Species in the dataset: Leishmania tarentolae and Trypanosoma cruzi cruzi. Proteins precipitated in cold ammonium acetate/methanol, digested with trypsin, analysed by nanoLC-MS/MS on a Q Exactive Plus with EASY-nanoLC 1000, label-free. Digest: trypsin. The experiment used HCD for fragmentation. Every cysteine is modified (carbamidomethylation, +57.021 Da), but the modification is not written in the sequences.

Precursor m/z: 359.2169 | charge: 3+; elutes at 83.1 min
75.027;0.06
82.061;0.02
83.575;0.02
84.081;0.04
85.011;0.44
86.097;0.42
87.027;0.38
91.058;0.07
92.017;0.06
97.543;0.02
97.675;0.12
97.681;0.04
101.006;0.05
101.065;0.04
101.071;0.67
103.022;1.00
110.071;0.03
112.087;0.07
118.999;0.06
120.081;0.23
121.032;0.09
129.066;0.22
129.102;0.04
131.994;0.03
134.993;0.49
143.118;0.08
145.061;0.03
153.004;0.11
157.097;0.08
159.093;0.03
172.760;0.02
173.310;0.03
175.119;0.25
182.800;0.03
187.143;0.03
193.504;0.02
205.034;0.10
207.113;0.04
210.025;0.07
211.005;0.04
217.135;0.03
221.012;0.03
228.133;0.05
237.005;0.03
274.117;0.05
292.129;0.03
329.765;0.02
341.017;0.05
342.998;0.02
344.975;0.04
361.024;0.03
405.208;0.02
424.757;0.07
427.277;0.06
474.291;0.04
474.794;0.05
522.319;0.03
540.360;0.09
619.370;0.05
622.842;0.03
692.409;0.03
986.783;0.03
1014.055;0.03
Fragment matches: Imm-L/I (86.097) | a2 (101.071) | Imm-R-NH3 (112.087) | Imm-F (120.081) | b2 (129.066) | y1 (175.119) | b3 (228.133) | internal GSF-H2O (274.117) | internal GSF (292.129) | y7++ (424.757) | y3-NH3 (427.277) | y8++ (474.291) | y8++ 13C (474.794) | y4-NH3 (540.360)
Peptide: GAVGSFLLRR (80%)